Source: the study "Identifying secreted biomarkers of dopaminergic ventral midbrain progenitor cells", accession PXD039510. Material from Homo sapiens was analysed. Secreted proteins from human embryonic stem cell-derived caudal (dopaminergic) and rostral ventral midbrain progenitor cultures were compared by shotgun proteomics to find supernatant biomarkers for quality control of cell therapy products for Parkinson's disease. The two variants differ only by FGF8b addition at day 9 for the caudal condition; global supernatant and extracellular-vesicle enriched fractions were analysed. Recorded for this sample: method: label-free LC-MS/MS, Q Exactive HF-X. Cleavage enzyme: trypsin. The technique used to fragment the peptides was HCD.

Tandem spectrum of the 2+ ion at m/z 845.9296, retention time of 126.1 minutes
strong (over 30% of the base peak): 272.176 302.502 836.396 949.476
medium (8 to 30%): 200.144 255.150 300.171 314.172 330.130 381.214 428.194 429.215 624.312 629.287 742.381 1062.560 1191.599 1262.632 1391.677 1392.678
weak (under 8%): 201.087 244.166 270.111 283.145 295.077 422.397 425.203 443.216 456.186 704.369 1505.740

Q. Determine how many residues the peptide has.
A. The peptide has 14 residues.

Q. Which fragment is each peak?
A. y3 +FSK = 381.214, y5 +GW = 624.312, y7 +PD = 836.396, y8 +I = 949.476, y9 +I = 1062.560, y10 +E = 1191.599, y11 +A = 1262.632, y12 +E = 1391.677, b2 +WL = 300.171, b3 +E = 429.215, b5 +AE = 629.287, b6 +I = 742.381, a2 = 272.176, internal EA = 201.087, internal LEA = 314.172, internal EAE = 330.130, internal LEAE = 443.216, internal PDGW = 456.186, y12 isotope = 1392.678

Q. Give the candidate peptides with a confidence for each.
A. WLEAEIIPDGWFSK
Confidence: 99%

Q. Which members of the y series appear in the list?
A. y3, y5, y7, y8, y9, y10, y11 and y12.